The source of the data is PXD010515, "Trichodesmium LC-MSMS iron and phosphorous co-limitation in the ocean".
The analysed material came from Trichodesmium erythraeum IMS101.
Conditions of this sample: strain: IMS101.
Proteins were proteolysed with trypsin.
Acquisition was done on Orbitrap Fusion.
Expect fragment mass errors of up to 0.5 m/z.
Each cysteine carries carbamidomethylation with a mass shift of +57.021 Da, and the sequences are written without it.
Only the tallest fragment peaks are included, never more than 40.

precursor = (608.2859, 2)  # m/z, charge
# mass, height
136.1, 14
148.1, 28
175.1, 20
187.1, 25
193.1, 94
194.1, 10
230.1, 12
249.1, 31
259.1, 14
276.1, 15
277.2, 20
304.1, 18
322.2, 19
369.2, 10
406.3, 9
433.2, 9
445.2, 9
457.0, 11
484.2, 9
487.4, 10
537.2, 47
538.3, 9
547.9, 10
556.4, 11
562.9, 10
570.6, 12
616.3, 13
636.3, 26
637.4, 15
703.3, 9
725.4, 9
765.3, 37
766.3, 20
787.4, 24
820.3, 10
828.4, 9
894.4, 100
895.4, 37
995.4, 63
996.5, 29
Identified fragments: 136.1 = imm Y | 175.1 = y1 | 304.1 = y2-H2O | 322.2 = y2 | 487.4 = y9^2+ | 537.2 = y5 | 538.3 = y5 isotope | 894.4 = b9 | 895.4 = b9 isotope
Possible sequences:
#1 LEASDYASGFR - strong
Mods: none
Elemental formula: C53H78N14O19
Precursor mass error: +0.4 ppm
Backbone bonds with an ion: 4 of 10
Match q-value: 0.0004
Source protein: Peptidase S8 and S53, subtilisin, kexin, sedolisin (Tery_4393, Q10WJ3)
Residues: 333-343
Protein's organism: Trichodesmium erythraeum
Neutral mass: 1214.557 Da
Residues the ladder does not order: L1-E2, A3-Y6, A7-G9